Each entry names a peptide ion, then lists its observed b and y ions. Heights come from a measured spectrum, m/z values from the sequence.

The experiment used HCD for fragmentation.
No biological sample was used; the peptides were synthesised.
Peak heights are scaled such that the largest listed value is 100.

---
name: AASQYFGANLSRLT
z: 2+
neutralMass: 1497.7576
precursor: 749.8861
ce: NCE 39
mz: [143.081, 831.468, 978.537, 1141.600, 476.283, 703.410, 230.114, 774.447, 589.367, 389.251, 358.172, 521.235, 233.150, 1269.659, 1356.691, 120.066]
intensity: [100, 85, 74, 43, 27, 22, 21, 16, 14, 13, 12, 6, 5, 4, 4, 2]
assignment: ["b2", "y8", "y9", "y10", "y4", "y6", "b3", "y7", "y5", "y3", "b4", "b5", "y2", "y11", "y12", "y1"]

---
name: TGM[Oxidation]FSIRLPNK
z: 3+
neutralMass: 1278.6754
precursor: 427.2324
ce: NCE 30
mz: [487.793, 589.821, 827.510, 561.310, 159.076, 974.578, 147.113, 131.081, 358.208, 414.259, 740.478, 627.394, 261.156, 471.293, 306.112, 370.742, 405.202, 510.271]
intensity: [100, 86, 57, 46, 43, 42, 40, 37, 36, 35, 22, 18, 11, 11, 9, 9, 3, 2]
assignment: ["y8^2", "y10^2", "y7", "y9^2", "b2", "y8", "y1", "y2^2", "y3", "y7^2", "y6", "y5", "y2", "y4", "b3", "y6^2", "b7^2", "b9^2"]

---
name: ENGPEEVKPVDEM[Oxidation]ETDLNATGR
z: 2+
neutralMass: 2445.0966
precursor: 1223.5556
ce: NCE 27
mz: [1563.696, 631.352, 1252.547, 755.321, 1194.564, 1102.013, 883.416, 1159.034, 1691.791, 656.252, 333.188, 846.399, 1073.502, 1367.574, 1815.759, 232.140, 782.351, 976.469, 1790.859, 404.225, 518.268, 1123.505]
intensity: [100, 57, 40, 37, 33, 30, 23, 23, 23, 20, 13, 13, 13, 13, 13, 10, 10, 10, 10, 7, 7, 7]
assignment: ["y14", "y6", "y11", "b7", "b11", "y20^2", "b8", "y21^2", "y15", "b6", "y3", "y15^2", "y19^2", "y12", "b16", "y2", "y14^2", "y9", "y16", "y4", "y5", "y10"]

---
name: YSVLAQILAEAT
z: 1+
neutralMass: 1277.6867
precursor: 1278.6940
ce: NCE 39
mz: [251.103, 350.171, 463.255, 534.292, 662.351, 120.066, 775.435, 191.103]
intensity: [100, 89, 37, 26, 14, 6, 6, 3]
assignment: ["b2", "b3", "b4", "b5", "b6", "y1", "b7", "y2"]

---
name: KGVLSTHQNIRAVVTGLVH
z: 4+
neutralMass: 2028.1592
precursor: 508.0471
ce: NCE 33
mz: [156.077, 255.145, 634.362, 831.476, 653.883, 589.854, 582.332, 481.944, 816.452, 888.018, 526.298, 544.637, 702.907, 722.413, 425.251, 468.941, 723.415, 362.211, 586.356, 615.355, 625.367, 752.441, 772.936, 872.995, 285.192, 398.276, 515.627, 795.472]
intensity: [100, 12, 10, 10, 8, 7, 6, 5, 5, 5, 4, 4, 4, 4, 3, 3, 3, 2, 2, 2, 2, 2, 2, 2, 1, 1, 1, 1]
assignment: ["y1", "y2", "y18^3", "b16^2", "y12^2", "y11^2", "y16^3", "y13^3", "y15^2", "b17^2", "y5", "y15^3", "b13^2", "y13^2", "y4", "b13^3", "b7", "b7^2", "b6", "y17^3", "y6", "b14^2", "y14^2", "y16^2", "b3", "b4", "y14^3", "y8"]